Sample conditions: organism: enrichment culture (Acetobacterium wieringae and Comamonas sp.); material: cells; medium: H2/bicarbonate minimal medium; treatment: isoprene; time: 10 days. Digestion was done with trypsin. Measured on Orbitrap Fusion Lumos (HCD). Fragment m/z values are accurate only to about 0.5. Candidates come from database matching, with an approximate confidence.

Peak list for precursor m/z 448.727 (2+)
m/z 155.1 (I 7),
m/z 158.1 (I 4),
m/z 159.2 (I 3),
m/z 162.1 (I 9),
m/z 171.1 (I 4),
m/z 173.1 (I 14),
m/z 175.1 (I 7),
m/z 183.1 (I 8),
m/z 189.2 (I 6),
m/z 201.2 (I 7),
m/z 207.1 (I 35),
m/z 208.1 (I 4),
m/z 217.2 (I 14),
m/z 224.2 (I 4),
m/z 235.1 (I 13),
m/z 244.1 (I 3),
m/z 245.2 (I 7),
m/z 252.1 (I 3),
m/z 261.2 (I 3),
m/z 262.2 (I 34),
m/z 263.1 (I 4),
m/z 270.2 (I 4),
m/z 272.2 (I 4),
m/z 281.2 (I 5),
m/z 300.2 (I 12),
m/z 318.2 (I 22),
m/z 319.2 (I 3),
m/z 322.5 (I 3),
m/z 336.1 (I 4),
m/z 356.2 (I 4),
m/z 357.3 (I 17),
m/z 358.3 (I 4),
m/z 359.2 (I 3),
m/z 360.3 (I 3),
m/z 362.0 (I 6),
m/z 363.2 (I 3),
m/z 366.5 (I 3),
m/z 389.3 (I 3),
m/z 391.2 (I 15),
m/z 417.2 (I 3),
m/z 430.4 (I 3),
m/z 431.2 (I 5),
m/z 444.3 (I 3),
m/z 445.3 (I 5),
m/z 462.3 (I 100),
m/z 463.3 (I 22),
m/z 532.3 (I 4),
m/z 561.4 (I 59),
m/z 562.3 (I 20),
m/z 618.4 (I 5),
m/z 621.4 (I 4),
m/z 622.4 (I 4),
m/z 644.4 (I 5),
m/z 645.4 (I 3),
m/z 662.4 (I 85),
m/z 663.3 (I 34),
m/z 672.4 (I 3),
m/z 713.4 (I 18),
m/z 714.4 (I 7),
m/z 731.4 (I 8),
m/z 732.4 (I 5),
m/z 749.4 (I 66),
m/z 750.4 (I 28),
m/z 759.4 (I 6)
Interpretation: FSTVAESR
Probability correct: 99%
Next best: nothing close
Chemical formula: C38H61N11O14 | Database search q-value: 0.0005 | Neutral mass: 895.439 Da | Residues whose order the peaks leave open: none
Peak identities:
m/z 155.1 (I 7) <?>,
m/z 158.1 (I 4) <y1-NH3>,
m/z 159.2 (I 3) <?>,
m/z 162.1 (I 9) <?>,
m/z 171.1 (I 4) <?>,
m/z 173.1 (I 14) <?>,
m/z 175.1 (I 7) <y1>,
m/z 183.1 (I 8) <?>,
m/z 189.2 (I 6) <?>,
m/z 201.2 (I 7) <?>,
m/z 207.1 (I 35) <a2>,
m/z 208.1 (I 4) <?>,
m/z 217.2 (I 14) <b2-H2O>,
m/z 224.2 (I 4) <?>,
m/z 235.1 (I 13) <b2>,
m/z 244.1 (I 3) <?>,
m/z 245.2 (I 7) <y2-NH3>,
m/z 252.1 (I 3) <?>,
m/z 261.2 (I 3) <?>,
m/z 262.2 (I 34) <y2>,
m/z 263.1 (I 4) <?>,
m/z 270.2 (I 4) <?>,
m/z 272.2 (I 4) <?>,
m/z 281.2 (I 5) <?>,
m/z 300.2 (I 12) <?>,
m/z 318.2 (I 22) <b3-H2O>,
m/z 319.2 (I 3) <?>,
m/z 322.5 (I 3) <?>,
m/z 336.1 (I 4) <b3>,
m/z 356.2 (I 4) <?>,
m/z 357.3 (I 17) <?>,
m/z 358.3 (I 4) <?>,
m/z 359.2 (I 3) <?>,
m/z 360.3 (I 3) <?>,
m/z 362.0 (I 6) <?>,
m/z 363.2 (I 3) <?>,
m/z 366.5 (I 3) <?>,
m/z 389.3 (I 3) <?>,
m/z 391.2 (I 15) <y3>,
m/z 417.2 (I 3) <b4-H2O>,
m/z 430.4 (I 3) <?>,
m/z 431.2 (I 5) <?>,
m/z 444.3 (I 3) <y4-H2O>,
m/z 445.3 (I 5) <y4-NH3>,
m/z 462.3 (I 100) <y4>,
m/z 463.3 (I 22) <y4 13C>,
m/z 532.3 (I 4) <?>,
m/z 561.4 (I 59) <y5>,
m/z 562.3 (I 20) <y5 13C>,
m/z 618.4 (I 5) <?>,
m/z 621.4 (I 4) <?>,
m/z 622.4 (I 4) <?>,
m/z 644.4 (I 5) <y6-H2O>,
m/z 645.4 (I 3) <?>,
m/z 662.4 (I 85) <y6>,
m/z 663.3 (I 34) <y6 13C>,
m/z 672.4 (I 3) <?>,
m/z 713.4 (I 18) <?>,
m/z 714.4 (I 7) <?>,
m/z 731.4 (I 8) <y7-H2O>,
m/z 732.4 (I 5) <?>,
m/z 749.4 (I 66) <y7>,
m/z 750.4 (I 28) <y7 13C>,
m/z 759.4 (I 6) <?>